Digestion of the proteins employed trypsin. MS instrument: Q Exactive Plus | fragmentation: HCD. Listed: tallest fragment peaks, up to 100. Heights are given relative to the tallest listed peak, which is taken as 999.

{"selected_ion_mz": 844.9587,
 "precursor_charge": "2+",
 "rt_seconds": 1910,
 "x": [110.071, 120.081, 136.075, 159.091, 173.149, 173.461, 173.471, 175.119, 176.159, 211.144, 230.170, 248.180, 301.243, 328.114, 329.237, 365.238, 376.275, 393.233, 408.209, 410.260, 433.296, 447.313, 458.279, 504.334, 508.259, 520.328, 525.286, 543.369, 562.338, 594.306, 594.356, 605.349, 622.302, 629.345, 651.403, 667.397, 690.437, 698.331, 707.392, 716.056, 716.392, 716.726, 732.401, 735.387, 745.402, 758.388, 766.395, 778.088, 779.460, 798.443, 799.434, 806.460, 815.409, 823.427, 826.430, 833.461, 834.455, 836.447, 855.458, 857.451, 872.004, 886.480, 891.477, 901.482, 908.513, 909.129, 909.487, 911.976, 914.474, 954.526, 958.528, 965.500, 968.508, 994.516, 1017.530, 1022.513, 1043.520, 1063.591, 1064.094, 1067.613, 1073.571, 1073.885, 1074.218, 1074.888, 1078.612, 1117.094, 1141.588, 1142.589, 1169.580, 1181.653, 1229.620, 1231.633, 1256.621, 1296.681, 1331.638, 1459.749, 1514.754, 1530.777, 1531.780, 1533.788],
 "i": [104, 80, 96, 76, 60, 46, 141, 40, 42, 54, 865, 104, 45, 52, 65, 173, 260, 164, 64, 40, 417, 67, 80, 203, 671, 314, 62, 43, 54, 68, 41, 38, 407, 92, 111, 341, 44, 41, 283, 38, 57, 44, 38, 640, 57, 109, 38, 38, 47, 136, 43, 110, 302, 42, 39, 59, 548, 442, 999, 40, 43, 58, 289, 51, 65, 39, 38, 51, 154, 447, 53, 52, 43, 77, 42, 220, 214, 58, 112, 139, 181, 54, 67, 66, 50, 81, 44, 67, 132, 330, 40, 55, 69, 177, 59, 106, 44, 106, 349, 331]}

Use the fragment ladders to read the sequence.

Given a precursor m/z of 844.9587 and a charge of 2+, the neutral mass equals 1687.903 Da.

The y ladder begins at 19.018 (water plus a proton) and is read from the C-terminus:
y1 376.275: +357.257 = K(+229.16)
y2 433.296: +57.021 = G
y3 520.328: +87.032 = S
y4 667.397: +147.069 = F
y5 798.443: +131.046 = M
y6 855.458: +57.015 = G
y7 954.526: +99.068 = V
y8 1067.613: +113.087 = L/I
y9 1181.653: +114.040 = N
y10 1296.681: +115.028 = D
From the last y ion up to MH+: 392.23 = Y with the terminal +229.16

b series, read from the N-terminus, beginning at a proton (1.007):
b1 393.233: +392.226 = Y with the terminal +229.16
b2 508.259: +115.026 = D
b3 622.302: +114.043 = N
b4 735.387: +113.085 = L/I
b5 834.455: +99.068 = V
b6 891.477: +57.022 = G
b7 1022.513: +131.036 = M
b8 1169.580: +147.067 = F
b9 1256.621: +87.041 = S
From: last b ion; to: whole peptide (MH+ - H2O); difference: 414.28 = perhaps G + K(+229.16) (order unknown)

We match the spectrum to [+229.1629]-YDNLVGMFSGK[+229.1629], calculated mass 1687.901 Da. Note that the steps do not separate L from I.

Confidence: very high
Fragment annotation: {"y1": 376.275, "y2": 433.296, "y3": 520.328, "y4": 667.397, "y5": 798.443, "y6": 855.458, "y7": 954.526, "y8": 1067.613, "y9": 1181.653, "y10": 1296.681, "b1": 393.233, "b2": 508.259, "b3": 622.302, "b4": 735.387, "b5": 834.455, "b6": 891.477, "b7": 1022.513, "b8": 1169.580, "b9": 1256.621, "a1": 365.238, "a3": 594.306, "a4": 707.392, "a5": 806.460, "a7": 994.516, "a8": 1141.588, "precursor-NH3 2+": 836.447, "F immonium": 120.081, "Y immonium": 136.075, "cleaved tag": 230.170}